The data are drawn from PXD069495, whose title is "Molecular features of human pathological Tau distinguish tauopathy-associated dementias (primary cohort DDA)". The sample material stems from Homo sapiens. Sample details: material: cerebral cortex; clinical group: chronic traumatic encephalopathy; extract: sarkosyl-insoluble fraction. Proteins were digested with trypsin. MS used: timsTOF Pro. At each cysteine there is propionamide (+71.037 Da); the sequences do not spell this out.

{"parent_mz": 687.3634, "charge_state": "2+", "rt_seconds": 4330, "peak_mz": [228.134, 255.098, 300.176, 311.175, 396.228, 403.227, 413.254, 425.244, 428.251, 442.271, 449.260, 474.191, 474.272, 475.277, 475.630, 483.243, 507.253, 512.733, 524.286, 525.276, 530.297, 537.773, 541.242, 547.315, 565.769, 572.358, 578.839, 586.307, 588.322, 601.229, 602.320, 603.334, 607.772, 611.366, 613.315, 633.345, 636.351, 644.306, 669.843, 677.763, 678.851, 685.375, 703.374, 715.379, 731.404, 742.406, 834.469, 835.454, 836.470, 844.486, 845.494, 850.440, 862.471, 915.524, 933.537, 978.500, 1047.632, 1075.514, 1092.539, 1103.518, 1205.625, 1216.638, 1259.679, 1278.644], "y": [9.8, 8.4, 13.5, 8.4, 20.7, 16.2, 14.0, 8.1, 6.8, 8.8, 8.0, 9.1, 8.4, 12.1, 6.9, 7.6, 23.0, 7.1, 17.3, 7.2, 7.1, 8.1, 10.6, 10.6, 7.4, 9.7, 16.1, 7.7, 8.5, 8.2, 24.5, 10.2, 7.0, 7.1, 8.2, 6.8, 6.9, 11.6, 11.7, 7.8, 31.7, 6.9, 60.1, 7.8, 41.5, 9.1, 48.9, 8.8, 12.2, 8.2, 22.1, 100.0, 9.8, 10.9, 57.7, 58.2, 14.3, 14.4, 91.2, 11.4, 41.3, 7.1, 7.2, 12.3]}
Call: PAINQFTQALDR (99%)
Mods: none
Chemical formula: C60H96N18O19
Monoisotopic mass: 1372.7099 Da
Error: +1.7 ppm
Protein's organism: Homo sapiens
Precursor neutral mass: 1372.712 Da
Stretches of unproven order: P1-A2, L10-R12
Peak labels: 228.134 internal IN, 396.228 b4, 403.227 y3, 474.272 y4, 507.253 b5-NH3, 524.286 b5, 537.773 y9-H2O 2+, 602.320 y5, 678.851 prec-NH3 2+, 685.375 y6-H2O, 703.374 y6, 850.440 y7, 978.500 y8, 1075.514 y9-NH3, 1092.539 y9, 1205.625 y10